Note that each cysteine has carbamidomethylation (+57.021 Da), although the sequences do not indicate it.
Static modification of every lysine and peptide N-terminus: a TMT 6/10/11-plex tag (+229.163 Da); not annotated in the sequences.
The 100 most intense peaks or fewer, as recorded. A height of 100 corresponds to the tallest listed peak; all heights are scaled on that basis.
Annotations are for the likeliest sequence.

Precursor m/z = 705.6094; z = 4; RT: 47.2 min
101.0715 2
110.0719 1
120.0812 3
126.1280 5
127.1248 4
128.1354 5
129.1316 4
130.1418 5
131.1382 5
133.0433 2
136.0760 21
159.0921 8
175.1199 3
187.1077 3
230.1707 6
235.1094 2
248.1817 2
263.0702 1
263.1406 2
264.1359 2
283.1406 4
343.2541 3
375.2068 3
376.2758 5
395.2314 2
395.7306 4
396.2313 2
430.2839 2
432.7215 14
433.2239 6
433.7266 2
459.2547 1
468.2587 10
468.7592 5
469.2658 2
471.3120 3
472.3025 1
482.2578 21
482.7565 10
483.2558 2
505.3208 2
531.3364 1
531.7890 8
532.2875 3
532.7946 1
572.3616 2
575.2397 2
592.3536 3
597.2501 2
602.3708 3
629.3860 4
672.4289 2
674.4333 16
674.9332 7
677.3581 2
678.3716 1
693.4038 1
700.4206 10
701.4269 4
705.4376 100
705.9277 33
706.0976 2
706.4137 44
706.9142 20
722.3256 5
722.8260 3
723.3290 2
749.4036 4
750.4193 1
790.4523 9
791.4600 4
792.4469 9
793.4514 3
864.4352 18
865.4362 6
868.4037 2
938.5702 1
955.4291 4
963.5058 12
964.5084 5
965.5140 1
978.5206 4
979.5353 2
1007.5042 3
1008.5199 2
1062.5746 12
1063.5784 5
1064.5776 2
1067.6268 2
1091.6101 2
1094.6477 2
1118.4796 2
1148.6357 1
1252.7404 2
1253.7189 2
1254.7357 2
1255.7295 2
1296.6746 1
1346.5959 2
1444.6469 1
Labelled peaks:
y1	175.1199
y4	597.2501
y7	868.4037
y8	955.4291
y9	1118.4796
y11	1346.5959
y12^2+	722.3256
b1	343.2541
b2	471.3120
b3	572.3616
b4	700.4206
b8	1094.6477
a4	672.4289
int PGQ	283.1406
int PPSL	395.2314
Q immonium	101.0715
F immonium	120.0812
C(cam) immonium	133.0433
Y immonium	136.0760
cleaved tag	230.1707
tag reporter	126.1280
tag reporter	127.1248
tag reporter	128.1354
tag reporter	129.1316
tag reporter	130.1418
tag reporter	131.1382
b4 isotope	701.4269
y12^2+ isotope	722.8260
y12^2+ 2nd isotope	723.3290
Peptide: LQTQPPSLPGQPPMYSGTIDCFR
Match confidence: 0.99
PTMs: only the fixed ones | Chemical formula: C122[13C]4H196N31[15N]O37S2 | Calculated monoisotopic mass: 2818.3985 Da | Precursor mass error: +3.5 ppm | Explained intensity: 20% | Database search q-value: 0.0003 | Neutral mass: 2818.408 Da | Stretches of unproven order: P5-L8, P9-Q11, P13-M14, G17-I19, D20-F22

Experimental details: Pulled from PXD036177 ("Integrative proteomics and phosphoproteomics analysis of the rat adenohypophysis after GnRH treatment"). The sample derives from Rattus norvegicus. Experimental condition: material: adenohypophysis; multiplexed conditions: negative control and GnRH (gonadorelin) treated. Enzyme: trypsin. Fragmentation was carried out by HCD, with Q Exactive HF as the instrument.